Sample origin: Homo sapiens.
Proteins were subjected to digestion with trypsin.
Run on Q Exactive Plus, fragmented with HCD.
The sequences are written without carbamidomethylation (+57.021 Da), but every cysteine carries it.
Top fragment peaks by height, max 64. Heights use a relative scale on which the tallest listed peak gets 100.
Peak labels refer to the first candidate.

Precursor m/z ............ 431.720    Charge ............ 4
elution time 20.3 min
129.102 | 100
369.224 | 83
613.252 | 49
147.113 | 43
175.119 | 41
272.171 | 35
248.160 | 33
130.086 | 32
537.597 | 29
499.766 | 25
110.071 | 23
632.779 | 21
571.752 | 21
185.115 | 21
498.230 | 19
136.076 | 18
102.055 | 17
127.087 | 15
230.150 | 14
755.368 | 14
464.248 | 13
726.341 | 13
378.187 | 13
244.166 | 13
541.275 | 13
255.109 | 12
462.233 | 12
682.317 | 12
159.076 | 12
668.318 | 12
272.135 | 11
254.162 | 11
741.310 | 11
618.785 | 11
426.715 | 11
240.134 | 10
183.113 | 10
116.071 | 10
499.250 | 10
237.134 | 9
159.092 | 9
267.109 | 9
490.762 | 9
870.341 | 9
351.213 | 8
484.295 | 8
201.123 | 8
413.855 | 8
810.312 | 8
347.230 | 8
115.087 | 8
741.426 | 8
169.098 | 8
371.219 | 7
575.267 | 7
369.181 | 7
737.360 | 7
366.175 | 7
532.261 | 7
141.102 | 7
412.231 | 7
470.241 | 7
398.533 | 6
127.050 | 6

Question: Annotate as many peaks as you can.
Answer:
129.102 y1-H2O+
147.113 y1+
248.160 y2+
130.086 y1-NH3+
537.597 y14+++
499.766 y9++
110.071 immonium H
498.230 int DRPE
102.055 immonium E
230.150 y2-H2O+
464.248 y8++
726.341 b6+
116.071 y2-NH3++
499.250 y13+++
490.762 y9-H2O++
201.123 a2+
347.230 y3+
741.426 y6+
371.219 y6++
366.175 int EHV

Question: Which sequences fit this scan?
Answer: IDRPEDAGEKEHVTK
Confidence: 0.99